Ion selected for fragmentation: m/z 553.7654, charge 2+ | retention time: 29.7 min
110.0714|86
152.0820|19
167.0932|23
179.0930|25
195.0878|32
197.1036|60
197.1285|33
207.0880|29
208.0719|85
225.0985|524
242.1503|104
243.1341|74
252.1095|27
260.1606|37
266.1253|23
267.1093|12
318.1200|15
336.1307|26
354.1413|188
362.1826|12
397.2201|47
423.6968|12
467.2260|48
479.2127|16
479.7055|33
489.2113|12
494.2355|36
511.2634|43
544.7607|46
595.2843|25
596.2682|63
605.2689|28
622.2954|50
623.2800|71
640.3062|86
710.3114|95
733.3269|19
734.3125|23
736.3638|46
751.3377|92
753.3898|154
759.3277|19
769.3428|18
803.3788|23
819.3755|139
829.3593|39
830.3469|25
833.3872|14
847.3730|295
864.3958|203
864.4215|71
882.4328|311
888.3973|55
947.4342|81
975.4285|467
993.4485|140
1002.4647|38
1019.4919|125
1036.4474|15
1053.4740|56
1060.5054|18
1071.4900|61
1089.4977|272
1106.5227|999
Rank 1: SHELENHQI [almost certain]
Calculated monoisotopic mass: 1105.5152 Da
Matched intensity: 77%
Bonds covered: 8 of 8
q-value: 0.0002
Order taken from the database: none
Peaks accounted for: immonium H at 110.0714, a2+ at 197.1036, b2-H2O+ at 207.0880, b2+ at 225.0985, y2-H2O+ at 242.1503, y2-NH3+ at 243.1341, internal-NH at 252.1095, y2+ at 260.1606, internal-HQ at 266.1253, internal-HE at 267.1093, b3-H2O+ at 336.1307, b3+ at 354.1413, y3+ at 397.2201, b4+ at 467.2260, b8-H2O++ at 479.2127, b8-NH3++ at 479.7055, y4-NH3+ at 494.2355, y4+ at 511.2634, p-H2O++ at 544.7607, b5+ at 596.2682, y5-H2O+ at 622.2954, y5-NH3+ at 623.2800, y5+ at 640.3062, b6+ at 710.3114, y6-NH3+ at 736.3638, y6+ at 753.3898, a7+ at 819.3755, b7-H2O+ at 829.3593, b7-NH3+ at 830.3469, b7+ at 847.3730, y7-H2O+ at 864.4215, y7+ at 882.4328, a8+ at 947.4342, b8+ at 975.4285, y8-NH3+ at 1002.4647, y8+ at 1019.4919, p+ at 1106.5227

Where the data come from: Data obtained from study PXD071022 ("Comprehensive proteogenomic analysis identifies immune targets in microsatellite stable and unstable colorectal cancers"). Biological source: Homo sapiens. Recorded for this sample: material: primary tumor tissue (colon); clinical group: colorectal adenocarcinoma; extract: HLA class I peptides (W6/32 immunoprecipitation). No protease digestion was performed before the peptides were measured. Mass spectrometer: Orbitrap Ascend.